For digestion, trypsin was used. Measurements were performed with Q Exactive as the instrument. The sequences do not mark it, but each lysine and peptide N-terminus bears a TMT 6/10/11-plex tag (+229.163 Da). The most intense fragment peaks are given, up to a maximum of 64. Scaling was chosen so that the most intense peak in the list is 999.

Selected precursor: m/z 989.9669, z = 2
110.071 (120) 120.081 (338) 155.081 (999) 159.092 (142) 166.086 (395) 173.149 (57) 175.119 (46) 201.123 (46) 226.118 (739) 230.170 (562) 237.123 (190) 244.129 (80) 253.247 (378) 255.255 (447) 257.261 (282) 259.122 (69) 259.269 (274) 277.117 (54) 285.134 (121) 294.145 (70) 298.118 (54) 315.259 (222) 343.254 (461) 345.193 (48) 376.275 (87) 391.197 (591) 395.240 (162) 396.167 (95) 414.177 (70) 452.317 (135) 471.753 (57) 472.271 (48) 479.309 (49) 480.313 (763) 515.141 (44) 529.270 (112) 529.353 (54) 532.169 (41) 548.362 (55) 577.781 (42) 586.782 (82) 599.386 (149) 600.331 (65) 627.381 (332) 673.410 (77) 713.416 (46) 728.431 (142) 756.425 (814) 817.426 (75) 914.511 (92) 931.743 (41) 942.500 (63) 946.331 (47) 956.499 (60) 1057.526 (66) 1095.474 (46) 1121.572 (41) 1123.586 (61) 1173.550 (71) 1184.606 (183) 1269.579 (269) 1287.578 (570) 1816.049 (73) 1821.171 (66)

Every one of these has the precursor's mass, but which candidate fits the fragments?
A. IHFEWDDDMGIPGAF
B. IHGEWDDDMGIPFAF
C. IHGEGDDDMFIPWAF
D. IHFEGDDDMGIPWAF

The peptide is IHFEWDDDMGIPGAF (A).

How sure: firm
What each peak is:
m/z 110.071: H immonium
m/z 120.081: F immonium
m/z 155.081: internal PG
m/z 159.092: W immonium
m/z 166.086: y(1)
m/z 226.118: internal PGA
m/z 230.170: whole tag
m/z 237.123: y(2)
m/z 277.117: internal FE
m/z 285.134: internal HF
m/z 294.145: y(3)
m/z 315.259: a(1)
m/z 343.254: b(1)
m/z 391.197: y(4)
m/z 396.167: internal HFE-H2O
m/z 414.177: internal HFE
m/z 452.317: a(2)
m/z 480.313: b(2)
m/z 532.169: internal WDDD
m/z 577.781: b(7)-H2O++
m/z 586.782: b(7)++
m/z 599.386: a(3)
m/z 627.381: b(3)
m/z 728.431: a(4)
m/z 756.425: b(4)
m/z 914.511: a(5)
m/z 942.500: b(5)
m/z 1057.526: b(6)
m/z 1269.579: b(8)-H2O
m/z 1287.578: b(8)